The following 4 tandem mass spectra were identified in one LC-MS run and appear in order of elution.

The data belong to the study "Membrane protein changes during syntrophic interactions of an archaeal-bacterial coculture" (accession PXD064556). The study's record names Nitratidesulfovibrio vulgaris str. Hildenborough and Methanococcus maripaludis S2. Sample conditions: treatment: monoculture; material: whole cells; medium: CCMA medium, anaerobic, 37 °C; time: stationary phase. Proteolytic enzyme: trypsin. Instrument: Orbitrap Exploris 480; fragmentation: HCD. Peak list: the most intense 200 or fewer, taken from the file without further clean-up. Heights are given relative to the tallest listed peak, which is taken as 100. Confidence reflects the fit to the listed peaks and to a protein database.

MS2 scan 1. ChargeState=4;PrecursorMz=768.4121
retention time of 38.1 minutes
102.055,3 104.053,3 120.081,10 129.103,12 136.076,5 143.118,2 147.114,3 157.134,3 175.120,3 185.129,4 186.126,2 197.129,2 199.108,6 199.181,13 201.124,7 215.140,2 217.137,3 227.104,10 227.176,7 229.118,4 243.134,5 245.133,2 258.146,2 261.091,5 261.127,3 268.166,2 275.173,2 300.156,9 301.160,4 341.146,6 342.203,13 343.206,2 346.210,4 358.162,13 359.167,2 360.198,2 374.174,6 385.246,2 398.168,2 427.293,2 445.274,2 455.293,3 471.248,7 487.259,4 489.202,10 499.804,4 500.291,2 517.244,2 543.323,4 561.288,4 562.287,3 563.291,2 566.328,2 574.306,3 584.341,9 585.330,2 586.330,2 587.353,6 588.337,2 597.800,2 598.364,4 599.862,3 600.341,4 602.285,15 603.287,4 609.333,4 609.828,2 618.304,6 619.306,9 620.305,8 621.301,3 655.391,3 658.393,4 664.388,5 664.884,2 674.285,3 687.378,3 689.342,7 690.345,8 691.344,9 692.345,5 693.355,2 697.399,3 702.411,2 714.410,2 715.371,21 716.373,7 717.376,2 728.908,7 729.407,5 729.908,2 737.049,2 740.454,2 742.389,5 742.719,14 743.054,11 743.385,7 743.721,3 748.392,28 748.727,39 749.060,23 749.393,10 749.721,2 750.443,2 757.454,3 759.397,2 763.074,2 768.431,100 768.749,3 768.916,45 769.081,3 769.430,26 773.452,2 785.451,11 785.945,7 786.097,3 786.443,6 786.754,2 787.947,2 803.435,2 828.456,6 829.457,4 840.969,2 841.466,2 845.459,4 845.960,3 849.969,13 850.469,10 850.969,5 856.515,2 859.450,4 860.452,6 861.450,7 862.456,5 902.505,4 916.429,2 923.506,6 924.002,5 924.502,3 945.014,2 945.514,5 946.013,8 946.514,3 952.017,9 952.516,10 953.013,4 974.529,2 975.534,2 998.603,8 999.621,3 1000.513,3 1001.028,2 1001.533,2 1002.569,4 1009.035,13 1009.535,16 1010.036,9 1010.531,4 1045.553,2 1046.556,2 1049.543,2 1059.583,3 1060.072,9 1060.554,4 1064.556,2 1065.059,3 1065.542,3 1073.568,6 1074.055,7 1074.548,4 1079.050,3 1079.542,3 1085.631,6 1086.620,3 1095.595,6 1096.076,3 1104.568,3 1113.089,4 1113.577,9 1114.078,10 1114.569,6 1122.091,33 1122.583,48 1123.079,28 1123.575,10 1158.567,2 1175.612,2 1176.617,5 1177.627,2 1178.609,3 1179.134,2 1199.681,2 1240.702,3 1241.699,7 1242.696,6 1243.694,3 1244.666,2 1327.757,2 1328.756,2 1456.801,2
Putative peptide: ILDIEMIPENGFELEELSPKAKEVAQK - 0.99
Formula: C137H224N32O45S
Theoretical neutral mass: 3069.5944 Da
Backbone bonds with an ion: 23 of 26
Precursor neutral mass: 3069.619 Da
Order not shown by the fragments: P19-K20, K22-E23
Fragment matches: 102.055 = immonium E, 104.053 = immonium M, 120.081 = immonium F, 129.103 = y_1-H2O, 147.114 = y_1, 199.108 = int. PE-CO, 199.181 = a_2, 201.124 = int. LS, 215.140 = int. IE-CO, 217.137 = int. MI-CO, 227.104 = int. PE, 227.176 = b_2, 229.118 = int. LD, 243.134 = int. IE, 245.133 = int. MI, 258.146 = y_2-NH3, 261.091 = int. EM, 275.173 = y_2, 341.146 = int. PEN, 342.203 = b_3, 343.206 = b_3+i, 346.210 = y_3, 358.162 = int. DIE, 359.167 = int. DIE+i, 374.174 = int. IEM, 398.168 = int. PENG, 427.293 = a_4, 445.274 = y_4, 455.293 = b_4, 471.248 = int. LDIE, 487.259 = int. IEMI, 489.202 = int. DIEM, 499.804 = y_9^2, 543.323 = y_10^2, 566.328 = b_5-H2O, 584.341 = b_5, 599.862 = y_11^2, 655.391 = y_12-H2O^2, 664.388 = y_12^2, 664.884 = y_12^2+i, 674.285 = int. PENGFE, 687.378 = a_6, 702.411 = y_6, 715.371 = b_6, 716.373 = b_6+i, 717.376 = b_6+2i, 728.908 = y_13^2, 729.407 = y_13^2+i, 729.908 = y_13^2+2i, 748.392 = y_20^3, 748.727 = y_20^3+i, 749.060 = y_20^3+2i, 749.393 = y_20^3+3i, 773.452 = y_7, 785.451 = y_14^2, 786.097 = y_21^3, 828.456 = b_7, 829.457 = b_7+i, 840.969 = y_15-H2O^2, 841.466 = y_15-NH3^2, 849.969 = y_15^2, 850.469 = y_15^2+i, 850.969 = y_15^2+2i, 923.506 = y_16^2, 924.002 = y_16^2+i, 924.502 = y_16^2+2i, 952.017 = y_17^2, 952.516 = y_17^2+i, 953.013 = y_17^2+2i, 998.603 = y_9, 1000.513 = y_18-NH3^2, 1009.035 = y_18^2, 1009.535 = y_18^2+i, 1010.036 = y_18^2+2i, 1010.531 = y_18^2+3i, 1064.556 = y_19-H2O^2, 1065.059 = y_19-H2O^2+i, 1073.568 = y_19^2, 1085.631 = y_10, 1113.089 = y_20-H2O^2, 1113.577 = y_20-NH3^2, 1114.078 = y_20-NH3^2+i, 1122.091 = y_20^2, 1122.583 = y_20^2+i, 1123.079 = y_20^2+2i, 1123.575 = y_20^2+3i, 1178.609 = y_21^2, 1327.757 = y_12, 1328.756 = y_12+i, 1456.801 = y_13
Probable second peptide in the scan: IADLSLDFGKPVALGIAGPGMTR (3+), giving 175.120 = y_1, 185.129 = b_2, 300.156 = b_3, 561.288 = y_5, 618.304 = y_6, 689.342 = y_7, 859.450 = y_9

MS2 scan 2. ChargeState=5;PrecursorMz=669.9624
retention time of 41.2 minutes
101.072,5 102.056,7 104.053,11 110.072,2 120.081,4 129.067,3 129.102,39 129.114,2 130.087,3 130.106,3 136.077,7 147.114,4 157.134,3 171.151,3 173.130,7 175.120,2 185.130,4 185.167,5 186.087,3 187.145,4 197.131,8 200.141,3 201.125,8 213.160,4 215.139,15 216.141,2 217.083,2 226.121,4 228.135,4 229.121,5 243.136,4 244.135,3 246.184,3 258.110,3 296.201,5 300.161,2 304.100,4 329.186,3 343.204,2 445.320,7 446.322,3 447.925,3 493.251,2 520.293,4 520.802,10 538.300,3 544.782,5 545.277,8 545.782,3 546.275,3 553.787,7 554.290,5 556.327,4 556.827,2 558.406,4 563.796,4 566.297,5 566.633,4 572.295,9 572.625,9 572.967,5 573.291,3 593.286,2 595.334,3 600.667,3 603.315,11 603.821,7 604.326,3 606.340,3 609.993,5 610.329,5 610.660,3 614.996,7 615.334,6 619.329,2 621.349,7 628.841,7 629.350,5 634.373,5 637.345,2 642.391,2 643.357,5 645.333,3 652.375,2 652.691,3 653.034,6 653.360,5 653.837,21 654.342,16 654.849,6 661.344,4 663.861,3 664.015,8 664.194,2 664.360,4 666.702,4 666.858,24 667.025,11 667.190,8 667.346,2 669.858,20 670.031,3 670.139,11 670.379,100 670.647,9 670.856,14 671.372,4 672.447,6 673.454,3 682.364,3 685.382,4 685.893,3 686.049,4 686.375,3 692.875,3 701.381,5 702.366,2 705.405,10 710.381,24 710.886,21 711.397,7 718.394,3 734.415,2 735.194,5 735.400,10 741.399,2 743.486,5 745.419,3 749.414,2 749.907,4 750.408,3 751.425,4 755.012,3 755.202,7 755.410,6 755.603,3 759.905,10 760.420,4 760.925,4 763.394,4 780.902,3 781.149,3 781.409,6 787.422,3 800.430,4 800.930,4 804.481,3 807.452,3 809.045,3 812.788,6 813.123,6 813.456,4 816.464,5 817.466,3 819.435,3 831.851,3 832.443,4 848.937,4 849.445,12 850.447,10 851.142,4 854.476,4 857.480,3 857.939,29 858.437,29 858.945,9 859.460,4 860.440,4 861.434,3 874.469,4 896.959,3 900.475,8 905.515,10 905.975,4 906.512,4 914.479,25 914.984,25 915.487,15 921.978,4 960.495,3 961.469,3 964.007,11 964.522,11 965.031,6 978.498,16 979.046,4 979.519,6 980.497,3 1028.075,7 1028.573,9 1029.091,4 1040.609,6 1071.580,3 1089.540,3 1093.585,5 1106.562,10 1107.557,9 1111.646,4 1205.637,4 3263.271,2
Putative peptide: KDVYSGLDKHLIETDLVLTVQEDITNMKK - 0.99
Formula: C147H245N37O49S
Theoretical neutral mass: 3344.7538 Da
Backbone bonds with an ion: 21 of 28
Precursor neutral mass: 3344.776 Da
Order not shown by the fragments: K1-D2, Y4-S5, G6-L7, D8-H10, N26-K28
Fragment matches: 101.072 = immonium Q, 102.056 = immonium E, 104.053 = immonium M, 110.072 = immonium H, 129.102 = y_1-H2O, 130.087 = y_1-NH3, 130.106 = y_1-H2O+i, 136.077 = immonium Y, 147.114 = y_1, 226.121 = b_2-H2O, 244.135 = b_2, 329.186 = int. TVQ, 343.204 = b_3, 520.293 = y_4, 544.782 = y_9-H2O^2, 545.277 = y_9-NH3^2, 545.782 = y_9-NH3^2+i, 553.787 = y_9^2, 554.290 = y_9^2+i, 572.295 = b_10^2, 593.286 = b_5, 603.315 = y_10^2, 603.821 = y_10^2+i, 604.326 = y_10^2+2i, 609.993 = b_16^3, 610.329 = b_16^3+i, 610.660 = b_16^3+2i, 621.349 = y_5, 628.841 = b_11^2, 645.333 = y_11-NH3^2, 653.837 = y_11^2, 654.342 = y_11^2+i, 654.849 = y_11^2+2i, 685.382 = b_12^2, 701.381 = y_12-H2O^2, 710.381 = y_12^2, 710.886 = y_12^2+i, 734.415 = y_6, 741.399 = b_13-NH3^2, 749.907 = b_13^2, 750.408 = b_13^2+i, 759.905 = y_13^2, 763.394 = b_7, 800.430 = b_14^2, 800.930 = b_14^2+i, 807.452 = y_14-H2O^2, 816.464 = y_14^2, 832.443 = y_7-NH3, 848.937 = b_15-H2O^2, 849.445 = y_7, 850.447 = y_7+i, 857.939 = b_15^2, 858.437 = b_15^2+i, 858.945 = b_15^2+2i, 905.975 = b_16-NH3^2, 914.479 = b_16^2, 914.984 = b_16^2+i, 915.487 = b_16^2+2i, 960.495 = y_8-H2O, 961.469 = y_8-NH3, 964.007 = b_17^2, 978.498 = y_8, 980.497 = y_17-NH3^2, 1089.540 = y_9-NH3, 1093.585 = y_19-NH3^2, 1106.562 = y_9, 1107.557 = y_9+i, 1205.637 = y_10

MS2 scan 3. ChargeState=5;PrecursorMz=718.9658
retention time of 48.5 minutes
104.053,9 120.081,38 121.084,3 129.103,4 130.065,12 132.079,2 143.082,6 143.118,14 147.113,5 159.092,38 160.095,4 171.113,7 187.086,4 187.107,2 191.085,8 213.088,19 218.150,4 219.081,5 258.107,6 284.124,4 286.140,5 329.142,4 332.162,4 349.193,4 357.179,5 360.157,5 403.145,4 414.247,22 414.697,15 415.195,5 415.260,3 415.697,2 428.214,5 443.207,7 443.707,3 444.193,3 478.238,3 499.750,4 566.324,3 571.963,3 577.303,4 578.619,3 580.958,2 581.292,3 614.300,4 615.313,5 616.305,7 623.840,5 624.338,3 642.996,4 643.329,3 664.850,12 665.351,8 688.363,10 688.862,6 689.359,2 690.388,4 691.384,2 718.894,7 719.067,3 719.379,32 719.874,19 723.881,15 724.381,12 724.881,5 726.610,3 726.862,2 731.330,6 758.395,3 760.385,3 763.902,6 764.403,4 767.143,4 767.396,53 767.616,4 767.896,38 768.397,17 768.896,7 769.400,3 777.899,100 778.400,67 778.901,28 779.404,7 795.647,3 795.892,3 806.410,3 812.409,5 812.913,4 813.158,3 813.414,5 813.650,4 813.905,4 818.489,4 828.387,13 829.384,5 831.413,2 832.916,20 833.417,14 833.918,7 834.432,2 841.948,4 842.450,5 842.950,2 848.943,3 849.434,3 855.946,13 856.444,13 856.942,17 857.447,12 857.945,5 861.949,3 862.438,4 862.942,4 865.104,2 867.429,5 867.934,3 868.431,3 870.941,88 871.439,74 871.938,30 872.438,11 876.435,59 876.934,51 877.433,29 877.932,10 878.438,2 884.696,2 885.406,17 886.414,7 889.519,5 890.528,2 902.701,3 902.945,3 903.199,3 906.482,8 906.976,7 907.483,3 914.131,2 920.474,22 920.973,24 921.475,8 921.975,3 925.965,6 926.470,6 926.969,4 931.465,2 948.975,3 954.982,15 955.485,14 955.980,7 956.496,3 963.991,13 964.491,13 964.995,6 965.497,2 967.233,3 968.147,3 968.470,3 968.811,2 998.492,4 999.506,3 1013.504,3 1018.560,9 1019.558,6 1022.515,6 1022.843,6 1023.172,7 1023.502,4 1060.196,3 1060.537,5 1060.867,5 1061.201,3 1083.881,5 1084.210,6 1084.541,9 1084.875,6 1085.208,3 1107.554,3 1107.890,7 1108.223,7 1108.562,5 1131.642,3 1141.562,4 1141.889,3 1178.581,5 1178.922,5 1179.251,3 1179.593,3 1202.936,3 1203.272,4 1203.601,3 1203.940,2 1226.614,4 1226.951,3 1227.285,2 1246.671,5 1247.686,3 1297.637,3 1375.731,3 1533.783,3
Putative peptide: GSSGSTRPLRTEVPEWVSMSAEDIEAKIVEMAK - 0.99
Formula: C153H252N42O53S2
Theoretical neutral mass: 3589.7756 Da
Backbone bonds with an ion: 21 of 32
Precursor neutral mass: 3589.793 Da
Order not shown by the fragments: S2-E12, P14-E15
Fragment matches: 104.053 = immonium M, 129.103 = y_1-H2O, 147.113 = y_1, 159.092 = immonium W, 160.095 = immonium W+i, 187.107 = int. VS, 191.085 = int. SM-CO, 218.150 = y_2, 219.081 = int. SM, 332.162 = y_3-NH3, 349.193 = y_3, 360.157 = int. VEM, 403.145 = int. SAED, 415.195 = int. EWV, 478.238 = y_4, 566.324 = y_10^2, 577.303 = y_5, 580.958 = b_16^3, 581.292 = b_16^3+i, 615.313 = b_12^2, 623.840 = y_11^2, 624.338 = y_11^2+i, 642.996 = b_18^3, 643.329 = b_18^3+i, 664.850 = b_13^2, 665.351 = b_13^2+i, 688.363 = y_12^2, 688.862 = y_12^2+i, 689.359 = y_12^2+2i, 690.388 = y_6, 723.881 = y_13^2, 724.381 = y_13^2+i, 724.881 = y_13^2+2i, 758.395 = y_14-H2O^2, 767.396 = y_14^2, 767.896 = y_14^2+i, 768.397 = y_14^2+2i, 768.896 = y_14^2+3i, 777.899 = b_15^2, 778.400 = b_15^2+i, 778.901 = b_15^2+2i, 779.404 = b_15^2+3i, 818.489 = y_7, 832.916 = y_15^2, 833.417 = y_15^2+i, 833.918 = y_15^2+2i, 867.429 = y_16-H2O^2, 867.934 = y_16-H2O^2+i, 868.431 = y_16-H2O^2+2i, 870.941 = b_16^2, 871.439 = b_16^2+i, 871.938 = b_16^2+2i, 872.438 = b_16^2+3i, 876.435 = y_16^2, 876.934 = y_16^2+i, 877.433 = y_16^2+2i, 877.932 = y_16^2+3i, 889.519 = y_8, 890.528 = y_8+i, 920.474 = b_17^2, 920.973 = b_17^2+i, 921.475 = b_17^2+2i, 921.975 = b_17^2+3i, 925.965 = y_17^2, 926.470 = y_17^2+i, 926.969 = y_17^2+2i, 954.982 = b_18-H2O^2, 955.485 = b_18-H2O^2+i, 955.980 = b_18-H2O^2+2i, 963.991 = b_18^2, 964.491 = b_18^2+i, 964.995 = b_18^2+2i, 965.497 = b_18^2+3i, 1018.560 = y_9, 1019.558 = y_9+i, 1131.642 = y_10, 1178.581 = y_32^3, 1178.922 = y_32^3+i, 1179.251 = y_32^3+2i, 1179.593 = y_32^3+3i, 1246.671 = y_11, 1247.686 = y_11+i, 1375.731 = y_12, 1533.783 = y_14

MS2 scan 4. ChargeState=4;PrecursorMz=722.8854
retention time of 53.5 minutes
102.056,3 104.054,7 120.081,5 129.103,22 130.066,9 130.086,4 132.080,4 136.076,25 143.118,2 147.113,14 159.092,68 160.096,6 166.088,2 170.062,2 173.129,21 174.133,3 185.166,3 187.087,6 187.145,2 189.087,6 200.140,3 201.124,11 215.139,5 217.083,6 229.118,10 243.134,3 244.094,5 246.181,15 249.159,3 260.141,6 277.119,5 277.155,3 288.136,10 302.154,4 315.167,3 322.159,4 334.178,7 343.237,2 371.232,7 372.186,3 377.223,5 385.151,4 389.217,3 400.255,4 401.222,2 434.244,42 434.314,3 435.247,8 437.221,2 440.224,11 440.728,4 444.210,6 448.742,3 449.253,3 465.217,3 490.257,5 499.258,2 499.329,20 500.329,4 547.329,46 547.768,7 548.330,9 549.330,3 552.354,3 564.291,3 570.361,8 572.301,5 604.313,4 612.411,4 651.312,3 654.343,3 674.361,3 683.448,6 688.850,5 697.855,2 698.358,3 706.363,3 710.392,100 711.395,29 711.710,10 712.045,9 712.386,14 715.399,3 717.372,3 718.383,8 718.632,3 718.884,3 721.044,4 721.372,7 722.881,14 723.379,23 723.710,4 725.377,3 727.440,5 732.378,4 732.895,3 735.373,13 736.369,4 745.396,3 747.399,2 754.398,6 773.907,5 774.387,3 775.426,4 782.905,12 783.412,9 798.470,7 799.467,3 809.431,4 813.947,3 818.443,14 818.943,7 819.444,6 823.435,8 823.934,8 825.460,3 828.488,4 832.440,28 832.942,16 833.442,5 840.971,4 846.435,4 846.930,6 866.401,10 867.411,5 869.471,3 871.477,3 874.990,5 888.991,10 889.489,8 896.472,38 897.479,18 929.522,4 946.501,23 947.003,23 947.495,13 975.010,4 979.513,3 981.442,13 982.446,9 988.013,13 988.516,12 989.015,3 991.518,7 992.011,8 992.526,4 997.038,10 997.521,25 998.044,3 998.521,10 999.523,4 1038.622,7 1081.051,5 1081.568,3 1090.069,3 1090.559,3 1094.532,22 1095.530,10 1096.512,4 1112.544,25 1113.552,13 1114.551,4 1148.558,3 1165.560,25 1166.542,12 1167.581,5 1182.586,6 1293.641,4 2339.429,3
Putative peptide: SLNEKYMDLAKTLGVIDTWYLGMVK - 0.98
Formula: C132H210N30O38S2
Theoretical neutral mass: 2887.4864 Da
Backbone bonds with an ion: 23 of 24
Precursor neutral mass: 2887.512 Da
Order not shown by the fragments: S1-L2
Fragment matches: 102.056 = immonium E, 104.054 = immonium M, 129.103 = y_1-H2O, 130.086 = y_1-NH3, 136.076 = immonium Y, 147.113 = y_1, 159.092 = immonium W, 160.096 = immonium W+i, 173.129 = a_2, 174.133 = a_2+i, 187.145 = int. TL-CO, 189.087 = int. DT-CO, 200.140 = int. AK, 201.124 = b_2, 215.139 = int. TL, 217.083 = int. DT, 229.118 = int. DL, 244.094 = int. NE, 246.181 = y_2, 249.159 = int. YL-CO, 260.141 = int. TW-CO, 277.155 = int. YL, 288.136 = int. TW, 302.154 = int. LGM, 315.167 = b_3, 334.178 = int. YLG, 343.237 = int. KTL, 371.232 = int. TLGV, 372.186 = int. NEK, 377.223 = y_3, 400.255 = int. KTLG, 401.222 = int. LGMV, 434.244 = y_4, 435.247 = y_4+i, 440.224 = y_7-NH3^2, 440.728 = y_7-NH3^2+i, 444.210 = b_4, 448.742 = y_7^2, 465.217 = int. YLGM, 490.257 = y_8-H2O^2, 499.258 = y_8^2, 547.329 = y_5, 547.768 = b_9^2, 548.330 = y_5+i, 549.330 = y_5+2i, 572.301 = b_5, 604.313 = y_10-H2O^2, 654.343 = y_11-NH3^2, 688.850 = b_12-H2O^2, 697.855 = b_12^2, 698.358 = b_12^2+i, 710.392 = y_6, 711.395 = y_6+i, 717.372 = b_6-H2O, 718.383 = parent-H2O^4, 718.632 = parent-NH3^4, 718.884 = parent-NH3^4+i, 722.881 = parent^4, 735.373 = b_6, 745.396 = b_13-H2O^2, 754.398 = b_13^2, 773.907 = b_14-H2O^2, 774.387 = b_14-NH3^2, 782.905 = b_14^2, 783.412 = b_14^2+i, 823.435 = b_15-H2O^2, 823.934 = b_15-H2O^2+i, 832.440 = b_15^2, 832.942 = b_15^2+i, 833.442 = b_15^2+2i, 866.401 = b_7, 867.411 = b_7+i, 888.991 = b_16^2, 889.489 = b_16^2+i, 896.472 = y_7, 897.479 = y_7+i, 946.501 = b_17^2, 947.003 = b_17^2+i, 979.513 = y_8-H2O, 981.442 = b_8, 982.446 = b_8+i, 988.013 = b_18-H2O^2, 988.516 = b_18-H2O^2+i, 989.015 = b_18-H2O^2+2i, 997.038 = b_18^2, 997.521 = y_8, 998.521 = y_8+i, 999.523 = y_8+2i, 1081.051 = b_19-H2O^2, 1081.568 = b_19-NH3^2, 1090.069 = b_19^2, 1094.532 = b_9, 1095.530 = b_9+i, 1112.544 = y_9, 1113.552 = y_9+i, 1114.551 = y_9+2i, 1165.560 = b_10, 1293.641 = b_11